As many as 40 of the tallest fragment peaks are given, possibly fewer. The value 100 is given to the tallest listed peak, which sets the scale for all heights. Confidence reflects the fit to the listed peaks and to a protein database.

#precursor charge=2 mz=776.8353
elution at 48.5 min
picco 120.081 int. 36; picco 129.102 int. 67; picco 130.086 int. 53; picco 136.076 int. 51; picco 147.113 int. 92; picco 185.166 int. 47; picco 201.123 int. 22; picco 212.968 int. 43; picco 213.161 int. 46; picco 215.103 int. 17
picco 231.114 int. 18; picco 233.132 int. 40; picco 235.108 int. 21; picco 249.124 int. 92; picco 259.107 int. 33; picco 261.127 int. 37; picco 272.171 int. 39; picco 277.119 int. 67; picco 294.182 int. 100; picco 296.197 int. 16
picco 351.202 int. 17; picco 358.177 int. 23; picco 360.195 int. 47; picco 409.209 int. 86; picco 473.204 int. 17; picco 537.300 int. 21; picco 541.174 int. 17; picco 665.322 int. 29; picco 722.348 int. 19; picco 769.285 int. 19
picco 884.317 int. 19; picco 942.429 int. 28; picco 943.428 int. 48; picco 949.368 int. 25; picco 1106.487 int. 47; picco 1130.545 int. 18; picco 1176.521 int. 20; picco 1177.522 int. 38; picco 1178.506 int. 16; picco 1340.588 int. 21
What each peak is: 147.113 (y1 +K); 294.182 (y2 +F); 409.209 (y3 +D); 537.300 (y4 +K); 949.368 (y7 +M(+15.99)NC(+47.98)); 277.119 (b2 +EF); 129.102 (y1-18); 130.086 (y1-17); 259.107 (b2-18); 358.177 (b3-18); 473.204 (b4-18); 249.124 (a2); 215.103 (internal VD); 233.132 (internal LM(+15.99)-28); 261.127 (internal LM(+15.99)); 541.174 (internal M(+15.99)NC(+47.98)K); 120.081 (imm F)
Sequences that fit:
#1 EFVDLM(+15.99)NC(+47.98)KDFK	high
PTMs: oxidation on M6 and trioxidation on C8; Explained intensity: 54%; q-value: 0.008; Protein match: gamma-butyrobetaine dioxygenase (BBOX1, F1N4U6); Residues whose order the peaks leave open: E1-F2, V3-L5, M6-C8

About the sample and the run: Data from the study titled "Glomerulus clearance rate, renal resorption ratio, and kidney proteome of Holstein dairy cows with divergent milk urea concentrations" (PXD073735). Sample source (organism): Bos taurus. Conditions of this sample: strain: German Holstein; material: kidney cortex and medulla; medium: total mixed ration, 15% crude protein. The proteins had been digested by trypsin. These spectra were measured on Q Exactive HF.